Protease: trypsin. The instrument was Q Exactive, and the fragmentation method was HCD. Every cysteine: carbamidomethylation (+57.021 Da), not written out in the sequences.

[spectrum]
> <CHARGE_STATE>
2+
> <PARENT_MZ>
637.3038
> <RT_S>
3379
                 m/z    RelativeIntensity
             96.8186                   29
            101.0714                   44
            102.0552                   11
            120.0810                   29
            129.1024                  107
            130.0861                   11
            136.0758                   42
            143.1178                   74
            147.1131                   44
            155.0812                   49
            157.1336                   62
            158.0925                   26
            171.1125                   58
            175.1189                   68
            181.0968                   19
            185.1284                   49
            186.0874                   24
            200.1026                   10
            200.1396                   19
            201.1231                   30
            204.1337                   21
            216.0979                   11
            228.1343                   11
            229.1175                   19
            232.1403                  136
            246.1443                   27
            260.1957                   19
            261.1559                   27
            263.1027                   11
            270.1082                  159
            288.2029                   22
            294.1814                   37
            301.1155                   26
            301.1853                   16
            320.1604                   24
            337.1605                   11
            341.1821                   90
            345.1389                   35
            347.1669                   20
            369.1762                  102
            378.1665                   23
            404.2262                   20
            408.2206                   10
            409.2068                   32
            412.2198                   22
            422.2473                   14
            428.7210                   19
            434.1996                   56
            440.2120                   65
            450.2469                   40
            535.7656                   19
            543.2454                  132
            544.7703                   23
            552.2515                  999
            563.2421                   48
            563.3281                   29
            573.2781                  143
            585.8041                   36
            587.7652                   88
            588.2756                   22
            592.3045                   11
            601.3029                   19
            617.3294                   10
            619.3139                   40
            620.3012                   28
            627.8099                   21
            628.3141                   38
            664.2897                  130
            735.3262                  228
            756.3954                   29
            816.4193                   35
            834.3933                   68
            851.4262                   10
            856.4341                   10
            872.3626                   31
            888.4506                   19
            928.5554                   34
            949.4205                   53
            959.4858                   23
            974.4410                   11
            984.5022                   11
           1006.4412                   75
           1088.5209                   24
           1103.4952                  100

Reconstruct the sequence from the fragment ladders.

Precursor m/z 637.3038, charge 2+, neutral mass 1272.593 Da.

The y-ion series, read from the C-terminus, with a start of 19.018 (water plus a proton):
y1 175.1189: +156.1011 = R
y2 232.1403: +57.0214 = G
y3 347.1669: +115.0266 = D
y4 434.1996: +87.0327 = S
y5 563.2421: +129.0425 = E
y6 664.2897: +101.0476 = T
y7 735.3262: +71.0365 = A
y8 834.3933: +99.0671 = V
y9 949.4205: +115.0272 = D
y10 1006.4412: +57.0207 = G
y11 1103.4952: +97.0540 = P
Delta (MH+ - last y): 170.11 = maybe A + V, or G + L/I; order not shown

b series, read from the N-terminus, beginning at a proton (1.007):
b2 171.1125: +170.1052 = maybe A + V, or G + L/I; order not shown
b? 440.2120: +269.0995 = an unresolved gap

Result: {170.1052}PGDVATESDGR, incomplete where a mass is shown.

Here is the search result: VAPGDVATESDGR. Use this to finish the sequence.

VA weighs 170.106, for the gap of 170.1052.
The whole peptide comes to 1272.595 Da, against 1272.593 measured.

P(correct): 0.99
Labelled peaks: 175.1189 y(1) | 232.1403 y(2) | 347.1669 y(3) | 434.1996 y(4) | 563.2421 y(5) | 664.2897 y(6) | 735.3262 y(7) | 834.3933 y(8) | 949.4205 y(9) | 1006.4412 y(10) | 1103.4952 y(11) | 552.2515 y(11)^2 | 587.7652 y(12)^2 | 171.1125 b(2) | 440.2120 b(5) | 158.0925 y(1)-NH3 | 543.2454 y(11)-H2O^2 | 592.3045 b(7)-H2O | 143.1178 a(2) | 412.2198 a(5) | 155.0812 int. PG | 270.1082 int. PGD | 369.1762 int. PGDV | 102.0552 immonium E